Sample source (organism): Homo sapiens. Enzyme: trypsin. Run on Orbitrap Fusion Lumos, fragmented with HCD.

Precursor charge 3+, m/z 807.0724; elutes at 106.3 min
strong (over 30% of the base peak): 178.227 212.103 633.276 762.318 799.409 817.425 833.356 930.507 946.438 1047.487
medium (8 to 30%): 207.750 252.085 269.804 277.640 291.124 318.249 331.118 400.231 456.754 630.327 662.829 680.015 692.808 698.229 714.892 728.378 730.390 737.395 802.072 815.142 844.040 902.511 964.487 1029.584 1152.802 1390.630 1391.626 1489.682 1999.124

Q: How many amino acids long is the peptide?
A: It has 21 residues.

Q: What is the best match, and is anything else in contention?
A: M(+15.99)RDVVLSIVN(+0.98)DLTIAESNC(+57.02)PR
Assignment confidence: 0.95

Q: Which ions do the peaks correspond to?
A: y5 (633.276) | y6 (762.318) | y7 (833.356) | y8 (946.438) | y9 (1047.487) | y12 (1390.630) | y13 (1489.682) | b6 (730.390) | b7 (817.425) | b8 (930.507) | b9 (1029.584) | b11++ (630.327) | b13++ (737.395) | b7-H2O (799.409) | b8-H2O++ (456.754) | b13-H2O++ (728.378) | a8 (902.511) | y12 isotope (1391.626)

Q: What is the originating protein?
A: Collagen alpha-3(VI) chain (COL6A3, P12111), residues 2421 to 2441.

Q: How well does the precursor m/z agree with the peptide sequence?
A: Calc. m/z 807.0700, error +2.9 ppm.

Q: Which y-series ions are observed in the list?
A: y5, y6, y7, y8, y9, y12 and y13.